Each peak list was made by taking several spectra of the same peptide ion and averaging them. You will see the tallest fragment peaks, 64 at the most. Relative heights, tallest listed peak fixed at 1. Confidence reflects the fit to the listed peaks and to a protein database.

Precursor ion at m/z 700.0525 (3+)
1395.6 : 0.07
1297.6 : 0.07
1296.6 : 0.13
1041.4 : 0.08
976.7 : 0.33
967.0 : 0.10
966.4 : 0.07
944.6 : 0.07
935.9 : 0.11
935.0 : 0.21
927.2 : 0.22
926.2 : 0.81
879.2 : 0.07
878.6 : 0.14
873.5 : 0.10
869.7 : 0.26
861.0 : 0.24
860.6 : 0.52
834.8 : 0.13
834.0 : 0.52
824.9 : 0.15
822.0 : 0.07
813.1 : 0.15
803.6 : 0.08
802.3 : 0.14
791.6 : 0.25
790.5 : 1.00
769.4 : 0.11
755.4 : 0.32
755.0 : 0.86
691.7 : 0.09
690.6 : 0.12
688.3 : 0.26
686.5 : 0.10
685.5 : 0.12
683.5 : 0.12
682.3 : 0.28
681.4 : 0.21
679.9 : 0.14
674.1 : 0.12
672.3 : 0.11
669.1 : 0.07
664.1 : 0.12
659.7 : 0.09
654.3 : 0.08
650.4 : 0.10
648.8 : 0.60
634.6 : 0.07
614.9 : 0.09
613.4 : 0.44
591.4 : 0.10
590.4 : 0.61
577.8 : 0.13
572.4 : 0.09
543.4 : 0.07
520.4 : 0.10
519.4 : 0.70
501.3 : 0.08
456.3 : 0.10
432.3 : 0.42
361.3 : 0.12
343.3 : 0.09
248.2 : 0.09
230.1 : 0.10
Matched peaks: y2 +TK = 248.2, y3 +L = 361.3, y4 +A = 432.3, y5 +S = 519.4, y6 +A = 590.4, y9 +AVL = 873.5, y10 +A = 944.6, y16^2+ = 822.0, y18^2+ +IL = 935.0, b2 +TQ = 230.1, b4 +IL = 456.3, b5 +S = 543.4, b9 = 1041.4, b10^2+ +L = 577.8, b11^2+ +A = 613.4, b12 +A = 1296.6, b12^2+ = 648.8, b13 +V = 1395.6, b14^2+ +L = 755.0, b15^2+ +A = 790.5, b16^2+ +S = 834.0, b18^2+ +AL = 926.2, b19^2+ +T = 976.7, y5-18 = 501.3, y7-18 = 685.5, y16-18^2+ = 813.1, b17-18^2+ = 860.6, b3 or y3-18 = 343.3, y6-18 or a6 = 572.4, b17^2+ or y17-18^2+ = 869.7, y17^2+ or b8 = 878.6, y5 isotope = 520.4, y6 isotope = 591.4, b12 isotope = 1297.6
Hits: {"TQILSGDYYLAAVLASALTK": 0.99}
Mods: none | Formula: C96H156N22O30 | Monoisotopic mass: 2097.1358 Da | Share of listed intensity explained: 69% | Protein: Coatomer subunit beta (sec26, Q9UUF7) | Residues: 548-567 | Protein's organism: Schizosaccharomyces pombe

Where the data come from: Material from Schizosaccharomyces pombe was analysed. The method of fragmentation was CID. Low-resolution MS/MS; allow 0.5 m/z on fragment masses.